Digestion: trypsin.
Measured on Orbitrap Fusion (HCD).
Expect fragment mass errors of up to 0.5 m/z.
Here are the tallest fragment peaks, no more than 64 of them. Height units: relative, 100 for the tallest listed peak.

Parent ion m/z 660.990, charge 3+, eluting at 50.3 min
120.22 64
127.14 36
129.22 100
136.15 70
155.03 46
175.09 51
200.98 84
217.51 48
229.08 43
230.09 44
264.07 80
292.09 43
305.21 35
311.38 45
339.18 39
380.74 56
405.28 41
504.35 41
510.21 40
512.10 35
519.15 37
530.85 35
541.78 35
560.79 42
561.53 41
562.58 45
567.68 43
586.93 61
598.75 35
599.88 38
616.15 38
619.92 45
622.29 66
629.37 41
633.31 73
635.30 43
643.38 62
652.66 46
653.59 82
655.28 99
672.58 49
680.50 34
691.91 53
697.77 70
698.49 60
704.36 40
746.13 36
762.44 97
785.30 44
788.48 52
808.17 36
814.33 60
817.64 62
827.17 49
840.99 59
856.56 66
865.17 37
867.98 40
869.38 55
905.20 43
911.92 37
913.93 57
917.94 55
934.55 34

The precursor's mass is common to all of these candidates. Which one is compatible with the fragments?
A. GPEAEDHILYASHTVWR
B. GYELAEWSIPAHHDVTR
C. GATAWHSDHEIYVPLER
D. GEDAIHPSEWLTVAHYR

A, which is GPEAEDHILYASHTVWR.

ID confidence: very high
Peaks accounted for: a2 = 127.14, imm. Y = 136.15, b2 = 155.03, y1 = 175.09, y8++ = 510.21, y4 = 561.53, prec-H2O+++ = 655.28, y11++ = 691.91, y5 = 698.49, y6 = 785.30, y13++ = 814.33, y7 = 856.56, y15++ = 913.93